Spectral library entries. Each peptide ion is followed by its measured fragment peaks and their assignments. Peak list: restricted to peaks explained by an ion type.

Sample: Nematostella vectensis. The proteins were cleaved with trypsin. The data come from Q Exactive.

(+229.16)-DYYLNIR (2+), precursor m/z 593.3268
112.087 14 imm. R-NH3
136.075 32 imm. Y
158.092 17 y1-NH3
175.118 100 y1
200.139 12 int(LN-CO)
228.134 14 int(LN)
230.169 51 intact tag
249.159 2 int(YL-CO)
271.175 16 y2-NH3
277.154 2 int(YL)
288.202 12 y2
299.137 2 int(YY-CO)
327.133 5 int(YY)
345.196 37 b1
385.218 10 y3-NH3
391.196 3 int(YLN)
402.243 2 y3
440.216 3 int(YYL)
480.265 10 a2
508.259 34 b2
515.330 5 y4
643.324 13 a3
671.321 76 b3
678.390 10 y5
756.407 6 a4
784.406 44 b4
841.453 63 y6
870.453 9 a5
898.448 55 b5
Probability: 0.99

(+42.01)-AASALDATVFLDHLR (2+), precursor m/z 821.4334
110.071 6 imm. H
112.087 1 imm. R-NH3
114.055 7 b1
120.081 4 imm. F
141.065 8 int(AS-H2O)
157.096 1 a2
157.133 3 int(AL-CO)
159.076 7 int(AS)
167.081 2 b2-H2O
175.118 22 y1
185.091 38 b2
185.128 3 int(AL)
229.117 5 int(LD)
244.128 7 a3
251.149 3 int(HL)
253.092 2 int(DH)
254.113 100 b3-H2O
254.148 3 int(SAL-H2O)
270.108 2 int(DAT-H2O)
271.175 1 y2-NH3
272.123 24 b3
272.159 3 int(SAL)
288.118 2 int(DAT)
288.202 5 y2
300.154 7 int(ALD)
325.149 76 b4-H2O
343.160 32 b4
366.176 3 int(LDH)
387.186 7 int(SALD)
408.234 7 y3-NH3
425.260 57 y3
456.244 9 b5
513.245 2 int(FLDH)
523.261 5 y4-NH3
540.287 10 y4
571.271 3 b6
636.343 1 y5-NH3
653.370 9 y5
725.342 2 b8-H2O
783.413 3 y6-NH3
800.438 28 y6
899.505 18 y7
982.537 2 y8-H2O
1000.554 26 y8
1053.586 3 y9-H2O
1054.561 2 y9-NH3
1071.591 29 y9
1168.606 6 y10-H2O
1186.617 40 y10
1281.686 3 y11-H2O
1282.666 1 y11-NH3
1299.700 21 y11
1352.718 1 y12-H2O
1370.739 7 y12
1439.758 1 y13-H2O
1457.771 3 y13
Probability: 0.99

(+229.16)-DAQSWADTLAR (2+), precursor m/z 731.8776
112.087 9 imm. R-NH3
157.108 4 y1-H2O
157.133 2 int(LA-CO)
158.092 16 y1-NH3
175.118 88 y1
185.127 3 int(LA)
187.071 2 int(AD)
189.086 2 int(DT-CO)
199.070 2 int(DT-H2O)
200.102 2 int(AQ)
215.138 5 int(TL)
217.081 3 int(DT)
229.128 21 y2-NH3
230.169 35 intact tag
246.123 2 int(SW-CO)
246.155 8 y2
270.107 4 int(ADT-H2O)
274.117 3 int(SW)
286.175 2 int(TLA)
288.117 4 int(ADT)
312.153 2 int(DTL-H2O)
330.164 1 int(DTL)
342.212 6 y3-NH3
345.195 50 b1
359.238 6 y3
373.149 4 int(WAD)
388.237 13 a2
416.233 21 b2
442.275 3 y4-H2O
460.181 2 int(SWAD)
460.286 100 y4
474.194 1 int(WADT)
516.295 8 a3
544.290 30 b3
558.285 3 y5-NH3
575.311 6 y5
603.327 5 a4
613.311 7 b4-H2O
631.321 29 b4
646.349 6 y6
789.405 7 a5
799.389 11 b5-H2O
817.399 22 b5
832.426 8 y7
860.443 2 a6
870.426 2 b6-H2O
888.437 17 b6
919.458 13 y8
985.454 2 b7-H2O
1003.463 47 b7
1029.505 2 y9-H2O
1047.516 7 y9
1076.519 2 a8
1086.501 7 b8-H2O
1100.543 2 y10-H2O
1104.511 13 b8
1118.554 34 y10
1189.603 1 a9
1199.585 2 b9-H2O
1217.595 4 b9
Probability: 0.99

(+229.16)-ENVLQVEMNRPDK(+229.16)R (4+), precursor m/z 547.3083
101.071 12 imm. Q
102.055 2 imm. E
104.053 1 imm. M
112.087 2 imm. R-NH3
175.118 11 y1
230.169 13 intact tag
242.149 2 int(LQ)
331.216 1 a1
359.211 6 b1
445.259 2 a2
473.254 38 b2
515.348 3 y2-NH3
532.375 100 y2
544.328 17 a3
572.322 1 b3
628.838 3 y8-H2O²⁺
685.405 17 b4
727.427 1 y4-NH3
742.401 4 y10-H2O²⁺
744.454 4 y4
785.468 1 a5
813.463 7 b5
912.531 2 b6
997.570 2 y6-NH3
1014.597 1 y6
1041.577 1 b7
1128.611 3 y7-NH3
1145.636 2 y7
1257.656 7 y8-NH3
1274.679 11 y8
1356.722 6 y9-NH3
1373.745 15 y9
1424.749 2 b10-H2O
1483.791 2 y10-H2O
1484.781 13 y10-NH3
1501.804 13 y10
1597.866 1 y11-NH3
1614.888 5 y11
1637.810 2 b12-NH3
1654.836 21 b12
1827.997 2 y13
Probability: 0.99

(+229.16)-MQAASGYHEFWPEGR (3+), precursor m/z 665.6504
101.071 2 imm. Q
102.055 1 imm. E
110.071 100 imm. H
112.087 3 imm. R-NH3
120.081 5 imm. F
136.075 29 imm. Y
157.108 1 y1-H2O
158.092 3 y1-NH3
175.118 11 y1
199.107 2 int(PE-CO)
215.113 3 y2-NH3
227.102 5 int(PE)
230.169 18 intact tag
232.140 23 y2
239.113 3 int(HE-CO)
249.097 3 int(HE-H2O)
267.108 8 int(HE)
273.134 2 int(YH-CO)
284.123 2 int(PEG)
301.128 2 int(YH)
361.182 2 y3
361.209 5 b1
396.166 3 int(HEF-H2O)
414.176 2 int(HEF)
440.225 1 y4-H2O
441.207 9 y4-NH3
458.234 23 y4
489.268 8 b2
532.309 2 a3
560.305 10 b3
603.344 1 a4
627.286 2 y5-NH3
631.341 10 b4
644.313 13 y5
700.361 4 b5-H2O
718.373 8 b5
757.383 7 b6-H2O
775.394 26 b6
791.380 23 y6
902.411 4 y7-H2O
910.463 13 a7
920.422 19 y7
938.457 26 b7
1047.520 6 a8
1057.481 8 y8
1075.516 12 b8
1176.560 3 a9
1204.558 14 b9
1323.634 1 a10
1351.625 3 b10
1364.599 1 y11
Probability: 0.99

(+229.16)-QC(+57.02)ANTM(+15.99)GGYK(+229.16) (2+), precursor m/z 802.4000
230.169 100 intact tag
330.232 24 a1
358.227 46 b1
376.274 36 y1
490.263 13 a2
518.257 24 b2
539.336 9 y2
561.299 10 a3
589.294 24 b3
596.358 14 y3
653.379 35 y4
703.336 27 b4
736.416 24 y5-CH4SO
776.386 15 a5
804.382 19 b5
837.462 18 y6-CH4SO
887.420 11 b6-CH4SO
944.435 7 b7-CH4SO
951.504 19 y7-CH4SO
1001.463 9 b8-CH4SO
1022.542 15 y8-CH4SO
1164.526 10 b9-CH4SO
1182.572 31 y9-CH4SO
Probability: 0.99